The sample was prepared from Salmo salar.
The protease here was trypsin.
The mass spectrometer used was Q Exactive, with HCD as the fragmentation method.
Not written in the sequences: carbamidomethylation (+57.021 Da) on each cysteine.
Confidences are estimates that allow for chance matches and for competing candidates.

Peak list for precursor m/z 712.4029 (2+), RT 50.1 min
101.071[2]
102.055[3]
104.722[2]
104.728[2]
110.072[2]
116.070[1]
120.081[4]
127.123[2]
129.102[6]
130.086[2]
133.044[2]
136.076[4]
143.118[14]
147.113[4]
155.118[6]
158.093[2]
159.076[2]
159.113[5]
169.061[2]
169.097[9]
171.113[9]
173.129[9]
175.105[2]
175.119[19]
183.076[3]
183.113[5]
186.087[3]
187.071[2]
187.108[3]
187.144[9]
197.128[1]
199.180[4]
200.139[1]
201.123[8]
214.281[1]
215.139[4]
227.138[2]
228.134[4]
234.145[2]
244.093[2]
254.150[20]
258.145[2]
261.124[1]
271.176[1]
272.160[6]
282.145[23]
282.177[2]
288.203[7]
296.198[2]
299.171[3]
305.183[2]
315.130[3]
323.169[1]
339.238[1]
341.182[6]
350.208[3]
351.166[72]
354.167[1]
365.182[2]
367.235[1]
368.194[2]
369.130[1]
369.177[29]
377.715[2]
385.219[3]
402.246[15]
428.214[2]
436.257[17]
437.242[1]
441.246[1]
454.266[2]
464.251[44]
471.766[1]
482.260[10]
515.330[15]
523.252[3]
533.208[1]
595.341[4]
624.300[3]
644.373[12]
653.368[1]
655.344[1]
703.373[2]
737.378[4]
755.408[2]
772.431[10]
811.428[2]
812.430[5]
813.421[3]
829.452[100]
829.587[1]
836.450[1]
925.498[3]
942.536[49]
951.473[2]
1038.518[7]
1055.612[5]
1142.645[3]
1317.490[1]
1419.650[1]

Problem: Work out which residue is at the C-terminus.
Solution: Arginine (R)

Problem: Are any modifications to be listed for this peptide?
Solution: Yes, the peptide is modified: cyclisation to pyroglutamate on the N-terminus.

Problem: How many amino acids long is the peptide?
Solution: 13 residues in total.

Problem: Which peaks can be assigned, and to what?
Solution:
y1: 175.119
y2: 288.203
y3: 402.246
y4: 515.330
y5: 644.373
y6: 772.431
y7: 829.452
y8: 942.536
y9: 1055.612
y10: 1142.645
b2: 183.076
b3: 282.145
b4: 369.177
b5: 482.260
b6: 595.341
y1-NH3: 158.093
y2-NH3: 271.176
y3-NH3: 385.219
y6-NH3: 755.408
y6-H2O 2+: 377.715
y7-NH3: 812.430
b4-H2O: 351.166
b5-H2O: 464.251
a3: 254.150
a4: 341.182
a5: 454.266
int AV-CO: 143.118
int VS-CO: 159.113
int VS-H2O: 169.097
int AV: 171.113
int SL-CO: 173.129
int SL-H2O: 183.113
int GQ: 186.087
int VS: 187.108
int IN-CO: 200.139
int SL: 201.123
int IN: 228.134
int AVS: 258.145
int LGQ: 299.171
int GQE: 315.130
int LGQE: 428.214
immonium Q: 101.071
immonium E: 102.055

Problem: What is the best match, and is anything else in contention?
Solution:
  (pyro)-QAVSLLGQEINIR - strong, 90%

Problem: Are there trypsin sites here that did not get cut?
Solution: It has none.

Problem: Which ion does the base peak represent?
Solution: That's y7 at m/z 829.452, in other words the last 7 residues (GQEINIR), charge 1+.

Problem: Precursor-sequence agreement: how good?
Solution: Calculated m/z 712.3988 implies an error of +5.7 ppm.